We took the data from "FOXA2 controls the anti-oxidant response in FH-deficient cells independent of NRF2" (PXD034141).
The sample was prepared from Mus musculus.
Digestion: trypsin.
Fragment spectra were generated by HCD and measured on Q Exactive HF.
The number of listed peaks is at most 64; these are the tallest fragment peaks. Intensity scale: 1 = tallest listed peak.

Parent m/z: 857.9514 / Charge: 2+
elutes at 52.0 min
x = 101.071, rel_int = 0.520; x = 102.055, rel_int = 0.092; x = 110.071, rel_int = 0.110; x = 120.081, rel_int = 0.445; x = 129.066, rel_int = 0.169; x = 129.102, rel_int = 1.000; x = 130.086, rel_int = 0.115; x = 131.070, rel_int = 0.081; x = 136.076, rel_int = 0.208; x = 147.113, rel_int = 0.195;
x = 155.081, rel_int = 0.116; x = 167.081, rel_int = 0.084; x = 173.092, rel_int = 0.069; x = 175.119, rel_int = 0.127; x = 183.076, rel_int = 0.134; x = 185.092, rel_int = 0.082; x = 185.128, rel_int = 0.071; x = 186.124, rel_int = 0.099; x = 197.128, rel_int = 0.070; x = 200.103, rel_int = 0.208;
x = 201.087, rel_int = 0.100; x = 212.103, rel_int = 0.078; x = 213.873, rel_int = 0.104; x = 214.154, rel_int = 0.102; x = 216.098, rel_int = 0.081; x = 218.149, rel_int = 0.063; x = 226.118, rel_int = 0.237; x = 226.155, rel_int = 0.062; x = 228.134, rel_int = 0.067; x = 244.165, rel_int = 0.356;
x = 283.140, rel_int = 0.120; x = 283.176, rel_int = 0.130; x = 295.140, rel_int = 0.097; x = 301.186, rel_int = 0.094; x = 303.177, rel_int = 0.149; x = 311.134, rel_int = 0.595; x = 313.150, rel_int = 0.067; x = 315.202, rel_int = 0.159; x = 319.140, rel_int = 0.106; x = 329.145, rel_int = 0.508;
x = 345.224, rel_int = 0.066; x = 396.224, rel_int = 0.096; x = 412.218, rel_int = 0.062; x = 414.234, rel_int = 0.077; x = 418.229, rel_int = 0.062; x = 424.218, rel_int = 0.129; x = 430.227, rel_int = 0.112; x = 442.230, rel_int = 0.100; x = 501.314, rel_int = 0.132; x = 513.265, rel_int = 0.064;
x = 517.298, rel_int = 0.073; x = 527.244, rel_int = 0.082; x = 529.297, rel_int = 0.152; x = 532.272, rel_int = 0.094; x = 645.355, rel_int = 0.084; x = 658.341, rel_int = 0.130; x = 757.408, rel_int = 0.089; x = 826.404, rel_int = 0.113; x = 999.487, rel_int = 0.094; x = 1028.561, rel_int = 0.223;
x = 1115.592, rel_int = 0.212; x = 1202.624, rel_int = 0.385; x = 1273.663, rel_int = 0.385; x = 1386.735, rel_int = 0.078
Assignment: EAQIASSGLTVEVDAPK (99%)
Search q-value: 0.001 | Protein: Keratin, type I cytoskeletal 18 (Krt18, P05784) | Protein's organism: Mus musculus | Measured neutral mass: 1713.888 Da | Stretches of unproven order: E1-A2, G8-T10
Ion assignments:
129.10 → y1-H2O
311.13 → b3-H2O
101.07 → imm. Q
329.15 → b3
1202.62 → y12
1273.66 → y13
244.17 → y2
1028.56 → y10
1115.59 → y11
200.10 → AQ internal
147.11 → y1
315.20 → y3
529.30 → y5
183.08 → b2-H2O
658.34 → y6
424.22 → b4-H2O
130.09 → y1-NH3
430.23 → y4
201.09 → b2
442.23 → b4
102.06 → a1
757.41 → y7
1386.74 → y14
414.23 → a4
185.13 → IA internal
173.09 → a2
513.27 → b5
412.22 → y4-H2O
226.16 → y2-H2O